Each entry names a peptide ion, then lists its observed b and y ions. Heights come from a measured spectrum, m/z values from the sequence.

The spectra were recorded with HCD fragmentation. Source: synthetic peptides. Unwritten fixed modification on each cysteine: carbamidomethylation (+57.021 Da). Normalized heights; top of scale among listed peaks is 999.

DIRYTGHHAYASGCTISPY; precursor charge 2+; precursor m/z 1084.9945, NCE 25
279.134	222	y2+
366.166	123	y3+
706.352	30	b6+
795.349	83	b14++
843.411	127	b7+
845.873	187	b15++
884.382	36	y8+
902.415	451	b16++
945.931	999	b17++
955.419	35	y9+
980.470	129	b8+
994.458	72	b18++
1027.481	273	y18++
1051.507	125	b9+
1118.482	37	y10+
1214.570	69	b10+
1285.607	55	b11+
1326.578	35	y12+

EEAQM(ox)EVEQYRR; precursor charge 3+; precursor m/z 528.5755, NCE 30
175.119	60	y1+
259.092	76	b2+
311.675	77	y4++
376.196	180	y5++
425.730	275	y6++
490.251	580	y7++
563.769	999	y8++
622.342	14	y4+
627.798	361	y9++
663.317	623	y10++
727.838	63	y11++

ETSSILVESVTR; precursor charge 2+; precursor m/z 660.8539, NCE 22
175.119	28	y1+
231.098	94	b2+
276.167	73	y2+
318.130	24	b3+
375.235	50	y3+
402.235	8	y7++
405.162	67	b4+
458.777	22	y8++
462.267	208	y4+
502.293	18	y9++
518.246	132	b5+
545.809	28	y10++
591.310	562	y5+
596.333	21	y11++
631.330	90	b6+
690.378	683	y6+
730.398	46	b7+
803.462	999	y7+
859.441	22	b8+
916.546	126	y8+
946.473	6	b9+
1003.578	80	y9+
1045.541	2	b10+
1090.610	168	y10+
1146.589	4	b11+
1191.658	3	y11+

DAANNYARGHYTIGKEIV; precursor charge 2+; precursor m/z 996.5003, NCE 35
187.071	269	b2+
258.108	375	b3+
535.742	673	b10++
617.273	814	b11++
667.797	591	b12++
752.850	390	b14++
816.898	689	b15++
881.419	999	b16++
937.961	628	b17++
1070.476	807	b10+
1343.743	281	y12+

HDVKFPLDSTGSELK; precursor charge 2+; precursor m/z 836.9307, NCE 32
147.113	82	y1+
253.093	999	b2+
260.197	132	y2+
352.162	414	b3+
389.239	24	y3+
476.271	39	y4+
476.748	5	b8++
480.257	162	b4+
520.264	5	b9++
523.772	15	y10++
533.293	69	y5+
570.788	8	b10++
597.306	15	y11++
627.325	189	b5+
634.341	60	y6+
642.815	15	b12++
661.354	15	y12++
707.336	61	b13++
710.888	18	y13++
721.373	198	y7+
724.378	7	b6+
763.878	28	b14++
768.401	22	y14++
836.400	78	y8+
949.484	32	y9+
952.489	42	b8+
1039.521	8	b9+
1046.536	598	y10+
1140.568	9	b10+
1193.605	264	y11+
1284.622	7	b12+
1321.700	131	y12+
1413.664	29	b13+
1420.768	121	y13+
1526.749	11	b14+
1535.795	27	y14+

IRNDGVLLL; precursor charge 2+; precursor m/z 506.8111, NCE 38
132.102	193	y1+
245.186	222	y2+
270.192	26	b2+
278.646	26	b5++
384.235	18	b3+
499.262	227	b4+
556.284	279	b5+
655.352	999	b6+
768.436	917	b7+
881.520	98	b8+

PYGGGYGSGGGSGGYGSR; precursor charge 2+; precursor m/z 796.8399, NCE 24
175.119	6	y1+
261.123	21	b2+
318.145	13	b3+
319.172	7	y3+
432.188	9	b5+
482.236	14	y4+
539.257	14	y5+
595.251	20	b6+
596.279	10	y6+
666.782	25	y16++
683.311	6	y7+
739.305	11	b8+
740.332	13	y8+
748.313	30	y17++
797.354	999	y9+
854.375	27	y10+
941.407	16	y11+
998.429	53	y12+
1161.492	10	y13+
1218.513	11	y14+
1275.535	13	y15+
1332.556	51	y16+
1495.620	6	y17+

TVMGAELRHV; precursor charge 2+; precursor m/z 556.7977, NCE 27
118.086	71	y1+
201.123	557	b2+
255.145	52	y2+
332.164	48	b3+
391.219	72	y7++
411.246	33	y3+
456.740	953	y8++
498.258	110	b9++
506.274	57	y9++
524.330	109	y4+
653.373	133	y5+
724.410	121	y6+
781.432	564	y7+
858.450	79	b8+
912.472	999	y8+

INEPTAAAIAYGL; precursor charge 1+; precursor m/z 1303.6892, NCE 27
228.134	16	b2+
352.187	49	y3+
357.177	52	b3+
423.224	22	y4+
536.308	23	y5+
555.277	32	b5+
607.345	38	y6+
626.314	155	b6+
678.382	38	y7+
697.352	391	b7+
749.419	34	y8+
768.389	999	b8+
881.473	671	b9+
947.520	171	y10+
952.510	567	b10+
1076.562	23	y11+
1115.573	379	b11+
1172.595	108	b12+

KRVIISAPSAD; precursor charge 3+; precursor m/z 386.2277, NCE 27
134.045	999	y1+
205.082	202	y2+
249.182	5	b4++
285.203	5	b2+
292.114	9	y3+
305.724	12	b5++
349.240	16	b6++
384.272	13	b3+
384.758	281	b7++
389.167	13	y4+
433.285	170	b8++
476.801	171	b9++
497.356	36	b4+
512.319	33	b10++
610.440	75	b5+
697.472	66	b6+
768.509	412	b7+
865.562	10	b8+
952.594	22	b9+

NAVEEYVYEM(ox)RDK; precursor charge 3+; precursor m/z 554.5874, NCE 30
147.113	49	y1+
186.087	324	b2+
262.140	11	y2+
283.142	13	y4++
285.156	154	b3+
418.241	16	y3+
429.195	106	y6++
478.729	103	y7++
543.241	169	b5+
560.261	326	y8++
565.276	90	y4+
624.782	285	y9++
689.303	999	y10++
694.319	135	y5+
738.837	881	y11++
774.356	165	y12++
857.382	390	y6+
956.451	155	y7+
1119.514	74	y8+
1248.557	38	y9+

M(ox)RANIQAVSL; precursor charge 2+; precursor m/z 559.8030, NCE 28
132.102	174	y1+
219.134	794	y2+
301.658	61	b5++
318.202	48	y3+
365.687	566	b6++
389.239	15	y4+
401.205	731	b7++
450.740	65	b8++
489.224	77	b4+
494.256	214	b9++
517.298	11	y5+
602.308	168	b5+
730.366	368	b6+
801.404	999	b7+
900.472	679	b8+
987.504	70	b9+

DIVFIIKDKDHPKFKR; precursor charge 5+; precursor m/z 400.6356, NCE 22
175.119	47	y1+
229.118	119	b2+
271.501	24	y6+++
338.219	135	y5++
390.884	19	y9+++
406.748	70	y6++
433.582	58	y10+++
450.282	36	y3+
471.277	219	y11+++
508.972	999	y12+++
528.309	18	y8++
557.995	993	y13+++
585.823	38	y9++
591.017	17	y14+++
649.870	91	y10++
706.412	37	y11++

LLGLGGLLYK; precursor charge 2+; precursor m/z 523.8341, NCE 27
147.113	38	y1+
227.175	300	b2+
284.197	149	b3+
310.176	40	y2+
423.260	20	y3+
467.292	50	y9++
511.324	21	b6+
593.366	35	y5+
650.387	257	y6+
763.471	71	y7+
820.493	999	y8+
933.577	123	y9+